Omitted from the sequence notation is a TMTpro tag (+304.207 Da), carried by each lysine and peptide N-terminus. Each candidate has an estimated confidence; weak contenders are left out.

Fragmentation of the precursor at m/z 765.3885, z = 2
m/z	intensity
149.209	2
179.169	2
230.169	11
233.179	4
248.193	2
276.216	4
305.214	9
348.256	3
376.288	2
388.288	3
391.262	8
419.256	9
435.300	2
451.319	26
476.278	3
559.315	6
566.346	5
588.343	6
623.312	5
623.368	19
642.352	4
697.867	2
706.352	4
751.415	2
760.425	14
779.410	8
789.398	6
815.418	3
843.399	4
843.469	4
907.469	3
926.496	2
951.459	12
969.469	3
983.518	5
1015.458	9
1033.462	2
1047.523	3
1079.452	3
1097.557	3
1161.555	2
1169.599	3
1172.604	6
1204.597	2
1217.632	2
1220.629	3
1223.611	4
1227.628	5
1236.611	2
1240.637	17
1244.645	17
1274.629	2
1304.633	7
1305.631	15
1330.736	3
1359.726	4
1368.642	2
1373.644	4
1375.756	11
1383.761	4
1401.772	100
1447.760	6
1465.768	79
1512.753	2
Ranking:
- NGM(+15.99)M(+15.99)HGDK	firm
Formula: C50[13C]14H106N14[15N]4O20S2; Monoisotopic mass: 1528.7623 Da; Share of listed intensity explained: 24%; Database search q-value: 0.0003; Precursor neutral mass: 1528.762 Da; Residues whose order the peaks leave open: none
Labelled peaks:
m/z 451.319: y1
m/z 566.346: y2
m/z 623.368: y3
m/z 760.425: y4
m/z 907.469: y5
m/z 419.256: b1
m/z 476.278: b2
m/z 623.312: b3
m/z 1079.452: b7
m/z 1047.523: y7-CH4SO
m/z 559.315: b3-CH4SO
m/z 706.352: b4-CH4SO
m/z 1015.458: b7-CH4SO
m/z 391.262: a1
m/z 305.214: cleaved tag

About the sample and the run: The origin of the sample is Mus musculus. Sample details: strain: C57BL/6J; genotype: wild type; mixed in run: ages 6, 15, 24 and 30 months. Digestion of the proteins employed trypsin. The experiment used Orbitrap Fusion Lumos as its mass spectrometer.